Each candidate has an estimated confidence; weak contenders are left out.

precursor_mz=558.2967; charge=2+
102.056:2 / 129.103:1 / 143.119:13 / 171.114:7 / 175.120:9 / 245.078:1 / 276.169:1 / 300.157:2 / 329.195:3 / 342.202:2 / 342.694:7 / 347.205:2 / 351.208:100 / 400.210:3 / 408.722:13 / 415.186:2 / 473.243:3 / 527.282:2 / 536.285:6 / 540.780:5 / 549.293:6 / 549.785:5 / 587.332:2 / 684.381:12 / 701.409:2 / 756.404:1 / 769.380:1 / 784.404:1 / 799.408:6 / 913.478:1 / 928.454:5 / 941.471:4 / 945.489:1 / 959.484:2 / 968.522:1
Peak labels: 175.120 = y1 +R, 276.169 = y2 +T, 347.205 = y3 +A, 701.409 = y6 +PTR, 351.208 = y6^2+, 408.722 = y7^2+ +D, 945.489 = y8 +E, 473.243 = y8^2+, 171.114 = b2 +GL, 300.157 = b3 +E, 415.186 = b4 +D, 769.380 = b7 +PTR, 941.471 = b9 +AT, 329.195 = y3-H2O, 587.332 = y5-NH3, 684.381 = y6-NH3, 342.202 = y6-H2O^2+, 342.694 = y6-NH3^2+, 799.408 = y7-NH3, 400.210 = y7-NH3^2+, 928.454 = y8-NH3, 143.119 = a2, 913.478 = a9, 549.293 = prec-H2O^2+, 549.785 = prec-NH3^2+, 245.078 = internal ED, 102.056 = immonium E
Possible sequences:
1. GLEDPTRATR (0.99)
Elemental formula: C45H78N16O17
Calculated monoisotopic mass: 1114.5731 Da
Bonds covered: 6 of 9
Source protein: DsrE protein (DEACI_2431, A0A8S0VXC0)
Residues the ladder does not order: G1-L2, P5-R7

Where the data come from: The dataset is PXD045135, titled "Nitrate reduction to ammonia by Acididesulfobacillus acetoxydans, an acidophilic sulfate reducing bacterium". Sample: Acididesulfobacillus acetoxydans. Sample conditions: strain: DSM 29876; material: cells; medium: anoxic basal medium with glycerol and yeast extract; time: mid-exponential phase; treatment: nitrate as electron acceptor (20 mM nitrate). Proteins were cut into peptides with trypsin. Fragmentation by HCD; spectra measured on Orbitrap Exploris 480.